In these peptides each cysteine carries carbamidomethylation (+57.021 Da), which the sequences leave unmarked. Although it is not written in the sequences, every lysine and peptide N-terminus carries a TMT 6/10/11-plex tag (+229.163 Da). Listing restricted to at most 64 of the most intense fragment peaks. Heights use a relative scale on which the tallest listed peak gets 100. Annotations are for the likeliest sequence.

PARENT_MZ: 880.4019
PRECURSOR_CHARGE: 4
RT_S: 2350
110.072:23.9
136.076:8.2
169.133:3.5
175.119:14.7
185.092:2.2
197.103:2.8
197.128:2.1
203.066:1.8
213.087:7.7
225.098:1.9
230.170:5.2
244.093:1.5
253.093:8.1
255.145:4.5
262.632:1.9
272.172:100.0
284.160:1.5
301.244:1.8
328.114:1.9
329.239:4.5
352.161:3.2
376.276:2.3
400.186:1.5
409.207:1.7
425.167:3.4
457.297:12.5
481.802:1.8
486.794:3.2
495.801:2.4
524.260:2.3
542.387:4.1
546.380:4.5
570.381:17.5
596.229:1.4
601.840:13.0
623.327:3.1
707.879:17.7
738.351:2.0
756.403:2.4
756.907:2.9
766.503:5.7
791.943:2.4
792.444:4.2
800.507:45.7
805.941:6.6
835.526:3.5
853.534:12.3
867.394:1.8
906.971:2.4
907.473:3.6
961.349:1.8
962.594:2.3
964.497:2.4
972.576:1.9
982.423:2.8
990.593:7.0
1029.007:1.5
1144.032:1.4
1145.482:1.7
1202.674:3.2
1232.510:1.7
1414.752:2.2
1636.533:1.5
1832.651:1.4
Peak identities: 175.119: y1 +R; 272.172: y2 +P; 524.260: y4 +HD; 262.632: y4^2+; 623.327: y5 +V; 738.351: y6 +D; 867.394: y7 +E; 982.423: y8 +D; 1145.482: y9 +Y; 1232.510: y10 +S; 329.239: b1 +V; 457.297: b2 +Q; 570.381: b3 +I; 766.503: b5 +PV; 853.534: b6 +S; 990.593: b7 +H; 495.801: b7^2+; 1202.674: b9 +PD; 601.840: b9^2+; 1414.752: b11 +PD; 707.879: b11^2+; 756.403: b12^2+ +P; 805.941: b13^2+ +V; 906.971: b15^2+ +SD; 255.145: y2-17; 835.526: b6-18; 972.576: b7-18; 486.794: b7-18^2+; 301.244: a1; 542.387: a3; 962.594: a7; 169.133: internal PV-28; 185.092: internal PD-28; 197.103: internal SH-28; 197.128: internal PV; 203.066: internal SD; 213.087: internal PD; 225.098: internal SH; 244.093: internal NE; 253.093: internal HD; 284.160: internal PVS; 328.114: internal DPD; 352.161: internal DVH; 409.207: internal PDPV; 425.167: internal PDPD; 110.072: imm H; 136.076: imm Y; 230.170: whole tag; 756.907: b12^2+ 13C; 907.473: b15^2+ 13C
Best candidate: VQIPVSHPDPDPVSDNEDDSYDEDVHDPR picked at isotope +1
How sure: weak, 60%
Alternatives: VQIPVSHPDPDPVSDN(+0.98)EDDSYDEDVHDPR (very weak, 30%)
Source protein: Tight junction protein ZO-1 (Tjp1, A0A0G2K2P5)
Position in protein: 112-140
Taxon: Rattus norvegicus
Measured neutral mass: 3517.578 Da (M+1 peak)

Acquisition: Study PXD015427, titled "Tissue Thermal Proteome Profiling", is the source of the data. Sample: Rattus norvegicus. Digestion of the proteins employed trypsin. Instrument = Q Exactive; fragmentation = HCD.